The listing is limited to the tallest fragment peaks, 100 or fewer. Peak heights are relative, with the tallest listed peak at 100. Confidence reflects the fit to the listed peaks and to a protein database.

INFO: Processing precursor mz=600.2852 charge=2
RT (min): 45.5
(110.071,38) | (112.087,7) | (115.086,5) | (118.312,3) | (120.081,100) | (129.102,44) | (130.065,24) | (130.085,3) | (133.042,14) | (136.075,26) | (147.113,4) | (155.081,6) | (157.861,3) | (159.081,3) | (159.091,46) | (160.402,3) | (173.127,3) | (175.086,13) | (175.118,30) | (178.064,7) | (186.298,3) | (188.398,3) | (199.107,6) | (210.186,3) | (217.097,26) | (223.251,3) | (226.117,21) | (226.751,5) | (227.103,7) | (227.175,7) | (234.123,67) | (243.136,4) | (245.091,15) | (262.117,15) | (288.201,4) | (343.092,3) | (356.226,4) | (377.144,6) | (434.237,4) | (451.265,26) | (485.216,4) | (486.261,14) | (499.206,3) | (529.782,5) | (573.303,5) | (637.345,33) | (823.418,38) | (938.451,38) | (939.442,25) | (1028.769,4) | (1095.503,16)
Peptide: NFDWWYLR (prob. 99%)
PTMs: none | Matched intensity: 57% | Bonds covered: 6 of 7 | From protein: Angiotensin-converting enzyme (ACE, P12821) | Organism: Homo sapiens | Measured neutral mass: 1198.556 Da | Residues whose order the peaks leave open: N1-F2
Peak labels:
R-NH3 immonium 112.087
F immonium 120.081
Y immonium 136.075
W immonium 159.091
y1 175.118
a2 234.123
b2-NH3 245.091
b2 262.117
y2 288.201
b3 377.144
y3-NH3 434.237
y3 451.265
y4 637.345
y5 823.418
y6 938.451

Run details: Material from Homo sapiens was analysed. The sample: material: urine; clinical group: healthy; extract: protein fraction (ultrafiltration retentate, digested); fraction: fraction 7-9; method: LC-MS/MS, Q Exactive. Fragmentation | HCD.